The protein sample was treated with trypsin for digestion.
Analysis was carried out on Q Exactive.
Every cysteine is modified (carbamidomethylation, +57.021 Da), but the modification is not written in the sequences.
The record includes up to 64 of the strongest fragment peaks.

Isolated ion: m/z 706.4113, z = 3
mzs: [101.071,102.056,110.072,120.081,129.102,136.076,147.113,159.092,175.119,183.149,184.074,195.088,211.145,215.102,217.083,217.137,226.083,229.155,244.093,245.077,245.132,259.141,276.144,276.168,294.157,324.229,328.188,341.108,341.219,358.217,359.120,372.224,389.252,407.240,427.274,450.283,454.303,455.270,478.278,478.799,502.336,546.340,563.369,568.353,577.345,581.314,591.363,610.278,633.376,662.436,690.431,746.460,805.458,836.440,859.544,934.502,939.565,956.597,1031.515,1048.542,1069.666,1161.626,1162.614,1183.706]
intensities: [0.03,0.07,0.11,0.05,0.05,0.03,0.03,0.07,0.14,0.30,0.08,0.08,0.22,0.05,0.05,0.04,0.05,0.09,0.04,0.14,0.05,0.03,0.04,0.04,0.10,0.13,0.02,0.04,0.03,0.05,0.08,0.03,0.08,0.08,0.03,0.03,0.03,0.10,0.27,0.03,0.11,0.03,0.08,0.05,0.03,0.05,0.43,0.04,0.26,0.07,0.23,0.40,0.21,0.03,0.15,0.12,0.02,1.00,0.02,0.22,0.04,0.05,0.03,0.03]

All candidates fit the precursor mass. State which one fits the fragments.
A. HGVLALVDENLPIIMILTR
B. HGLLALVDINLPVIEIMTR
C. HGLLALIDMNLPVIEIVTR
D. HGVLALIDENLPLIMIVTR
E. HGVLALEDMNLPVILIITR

A fits best.

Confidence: very high
Explained peaks:
mz,ion
956.597,y8
591.363,b6
746.460,y6
183.149,internal LP-CO
478.278,b5
633.376,y5
690.431,b7
211.145,internal LP
1048.542,b10
805.458,b8
859.544,y7
175.119,y1
245.077,internal DE
324.229,internal LPI
934.502,b9
110.072,immonium H
502.336,y4
455.270,internal PIIM
294.157,b3
407.240,b4
359.120,internal DEN
563.369,a6
195.088,b2
389.252,y3
102.056,immonium E
662.436,a7
215.102,internal VD
217.083,internal DE-CO
581.314,b11++
245.132,internal IM
358.217,internal IIM
226.083,internal EN-H2O
1161.626,b11
568.353,internal PIIMI
341.108,internal DEN-H2O
217.137,internal IM-CO
276.168,y2
276.144,b3-H2O
244.093,internal EN
372.224,y3-NH3
259.141,y2-NH3
341.219,internal GVLA
478.799,y8++
450.283,a5
939.565,y8-NH3
1031.515,b10-NH3
328.188,internal LVD